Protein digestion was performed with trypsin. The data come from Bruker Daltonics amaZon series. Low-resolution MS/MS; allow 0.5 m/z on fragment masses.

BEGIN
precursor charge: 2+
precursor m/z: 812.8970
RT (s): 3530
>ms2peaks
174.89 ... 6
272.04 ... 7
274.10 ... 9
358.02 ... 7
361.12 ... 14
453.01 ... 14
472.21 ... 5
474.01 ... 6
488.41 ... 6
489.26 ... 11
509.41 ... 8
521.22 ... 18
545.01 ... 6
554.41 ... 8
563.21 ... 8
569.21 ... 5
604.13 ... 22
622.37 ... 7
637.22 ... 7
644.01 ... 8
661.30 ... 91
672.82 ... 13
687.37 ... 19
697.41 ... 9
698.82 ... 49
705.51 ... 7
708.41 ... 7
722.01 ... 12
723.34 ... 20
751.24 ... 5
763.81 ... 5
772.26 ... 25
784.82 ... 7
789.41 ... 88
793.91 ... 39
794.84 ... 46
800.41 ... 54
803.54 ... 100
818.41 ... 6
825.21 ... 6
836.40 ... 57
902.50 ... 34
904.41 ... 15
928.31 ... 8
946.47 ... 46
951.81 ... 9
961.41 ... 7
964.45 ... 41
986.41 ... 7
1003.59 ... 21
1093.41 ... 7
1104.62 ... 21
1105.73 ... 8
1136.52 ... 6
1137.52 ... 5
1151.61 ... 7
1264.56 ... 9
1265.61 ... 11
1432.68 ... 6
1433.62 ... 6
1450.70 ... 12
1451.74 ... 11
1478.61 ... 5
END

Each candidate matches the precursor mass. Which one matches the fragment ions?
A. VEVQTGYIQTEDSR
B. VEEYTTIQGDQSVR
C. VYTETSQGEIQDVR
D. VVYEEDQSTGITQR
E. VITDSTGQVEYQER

Option B: VEEYTTIQGDQSVR. b and y ion matches: 4 for A, 21 for B, 4 for C, 3 for D and 4 for E.

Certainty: 99%
Peaks accounted for:
274.10 y_2
358.02 b_3
361.12 y_3
472.21 y_4-NH3
489.26 y_4
521.22 b_4
604.13 b_5-H2O or y_5
622.37 b_5
661.30 y_6
698.82 y_12(2+)
723.34 b_6
789.41 y_7
803.54 prec-H2O(2+)
818.41 b_7-H2O
836.40 b_7
902.50 y_8
946.47 b_8-H2O
964.45 b_8
986.41 y_9-NH3
1003.59 y_9
1104.62 y_10
1105.73 y_10 M+1
1136.52 b_10
1137.52 b_10 M+1
1264.56 b_11
1432.68 b_13-H2O
1433.62 b_13-NH3
1450.70 b_13
1451.74 b_13 M+1